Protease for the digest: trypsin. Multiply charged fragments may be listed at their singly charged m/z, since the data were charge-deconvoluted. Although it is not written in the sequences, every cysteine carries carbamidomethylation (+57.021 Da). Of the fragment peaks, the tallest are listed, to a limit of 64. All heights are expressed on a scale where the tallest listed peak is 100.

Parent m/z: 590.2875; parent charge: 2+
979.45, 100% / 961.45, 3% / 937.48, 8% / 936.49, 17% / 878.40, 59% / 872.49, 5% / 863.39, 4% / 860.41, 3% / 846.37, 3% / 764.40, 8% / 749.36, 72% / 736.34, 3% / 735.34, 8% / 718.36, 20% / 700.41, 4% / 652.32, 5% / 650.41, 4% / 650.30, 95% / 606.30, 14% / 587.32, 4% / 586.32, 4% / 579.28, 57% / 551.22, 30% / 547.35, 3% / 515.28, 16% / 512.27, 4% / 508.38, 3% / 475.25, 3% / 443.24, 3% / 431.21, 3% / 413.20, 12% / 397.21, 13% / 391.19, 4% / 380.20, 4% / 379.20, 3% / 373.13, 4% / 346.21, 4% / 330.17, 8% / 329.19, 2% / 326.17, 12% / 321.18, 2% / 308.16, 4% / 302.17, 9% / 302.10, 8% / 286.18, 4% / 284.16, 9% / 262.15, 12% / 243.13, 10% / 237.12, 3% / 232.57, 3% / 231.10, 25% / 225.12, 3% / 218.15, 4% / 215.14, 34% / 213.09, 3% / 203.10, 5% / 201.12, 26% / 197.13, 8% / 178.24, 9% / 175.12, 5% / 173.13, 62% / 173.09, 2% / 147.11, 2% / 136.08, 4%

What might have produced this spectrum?
SLTEVVCESR
ID confidence: near certain

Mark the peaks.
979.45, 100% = y8 / 961.45, 3% = y8-H2O / 937.48, 8% = none / 936.49, 17% = none / 878.40, 59% = y7 / 872.49, 5% = none / 863.39, 4% = none / 860.41, 3% = none / 846.37, 3% = none / 764.40, 8% = none / 749.36, 72% = y6 / 736.34, 3% = none / 735.34, 8% = none / 718.36, 20% = none / 700.41, 4% = none / 652.32, 5% = none / 650.41, 4% = none / 650.30, 95% = y5 / 606.30, 14% = none / 587.32, 4% = none / 586.32, 4% = none / 579.28, 57% = none / 551.22, 30% = y4 / 547.35, 3% = none / 515.28, 16% = none / 512.27, 4% = b5-H2O / 508.38, 3% = none / 475.25, 3% = none / 443.24, 3% = none / 431.21, 3% = b4 / 413.20, 12% = b4-H2O / 397.21, 13% = none / 391.19, 4% = y3 / 380.20, 4% = none / 379.20, 3% = none / 373.13, 4% = none / 346.21, 4% = none / 330.17, 8% = TEV internal / 329.19, 2% = none / 326.17, 12% = none / 321.18, 2% = none / 308.16, 4% = none / 302.17, 9% = b3 / 302.10, 8% = none / 286.18, 4% = none / 284.16, 9% = b3-H2O / 262.15, 12% = y2 / 243.13, 10% = none / 237.12, 3% = none / 232.57, 3% = none / 231.10, 25% = TE internal / 225.12, 3% = none / 218.15, 4% = none / 215.14, 34% = LT internal / 213.09, 3% = TE-H2O internal / 203.10, 5% = TE-CO internal / 201.12, 26% = b2 / 197.13, 8% = LT-H2O internal / 178.24, 9% = none / 175.12, 5% = y1 / 173.13, 62% = a2 / 173.09, 2% = none / 147.11, 2% = none / 136.08, 4% = none

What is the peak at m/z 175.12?
m/z 175.12 represents y1, namely the last residue (R), charge 1+.

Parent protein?
SFRICE_023162 (SFRICE_023162, A0A2H1VGF8, Spodoptera frugiperda), residues 224 to 233 (shared; other genes: 2).

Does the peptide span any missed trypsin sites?
Missed cleavages: none.